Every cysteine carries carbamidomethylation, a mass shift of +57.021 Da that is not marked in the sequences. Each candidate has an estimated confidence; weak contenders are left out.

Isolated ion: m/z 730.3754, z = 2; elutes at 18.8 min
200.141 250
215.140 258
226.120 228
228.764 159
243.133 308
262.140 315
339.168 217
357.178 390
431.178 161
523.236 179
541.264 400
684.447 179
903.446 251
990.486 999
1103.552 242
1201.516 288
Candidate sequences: {"ELNISGNKNDIDK": "90%"}
Chemical formula: C60H102N18O24 | Monoisotopic mass: 1458.7314 Da | Mass error: +3.3 ppm | Share of listed intensity explained: 62% | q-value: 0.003 | Order not shown by the fragments: E1-L2, G6-I11, D12-K13
Identified fragments:
mz,ion
215.140,a2
243.133,b2
262.140,y2
339.168,b3-18
357.178,b3
903.446,y8
990.486,y9
1103.552,y10

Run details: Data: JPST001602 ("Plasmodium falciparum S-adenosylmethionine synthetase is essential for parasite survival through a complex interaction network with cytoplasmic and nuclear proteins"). Enzyme: trypsin. Fragmentation = HCD.